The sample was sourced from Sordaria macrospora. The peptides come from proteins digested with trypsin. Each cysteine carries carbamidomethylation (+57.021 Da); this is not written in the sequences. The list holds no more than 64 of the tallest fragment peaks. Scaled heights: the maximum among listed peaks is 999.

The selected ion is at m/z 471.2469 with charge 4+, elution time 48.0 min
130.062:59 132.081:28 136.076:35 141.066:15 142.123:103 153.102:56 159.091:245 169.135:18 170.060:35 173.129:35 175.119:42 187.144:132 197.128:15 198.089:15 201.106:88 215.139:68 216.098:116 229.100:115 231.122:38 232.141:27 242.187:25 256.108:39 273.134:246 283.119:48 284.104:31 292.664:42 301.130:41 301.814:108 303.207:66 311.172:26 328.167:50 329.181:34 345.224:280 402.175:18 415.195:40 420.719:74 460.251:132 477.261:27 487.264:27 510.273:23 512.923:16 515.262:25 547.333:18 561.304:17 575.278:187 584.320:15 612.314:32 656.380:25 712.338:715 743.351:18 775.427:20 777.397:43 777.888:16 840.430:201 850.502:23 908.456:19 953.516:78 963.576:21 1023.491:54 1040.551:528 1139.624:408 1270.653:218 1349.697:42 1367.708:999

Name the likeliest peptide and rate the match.
LTNWPMVSLKHDDIGR
Estimated confidence: 99%
Other possibilities: -

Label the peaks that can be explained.
159.09,immonium W
175.12,y1
187.14,a2
197.13,b2-H2O
198.09,internal TN-H2O
201.11,internal PM-CO
215.14,b2
216.10,internal TN
229.10,internal PM
232.14,y2
242.19,internal LK
273.13,internal NW-CO
301.13,internal NW
311.17,b3-H2O
328.17,internal PMV
329.18,b3
345.22,y3
402.18,internal TNW
420.72,y7^2
460.25,y4
477.26,y8^2
487.26,a4
515.26,b4
561.30,y10-H2O^2
575.28,y5
584.32,a5
612.31,b5
656.38,internal PMVSLK
712.34,y6
743.35,b6
777.40,y13^2
840.43,y7
953.52,y8
1040.55,y9
1139.62,y10
1270.65,y11
1349.70,y12-H2O
1367.71,y12

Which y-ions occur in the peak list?
y1, y2, y3, y4, y5, y6, y7, y8, y9, y10, y11, y12 and y13.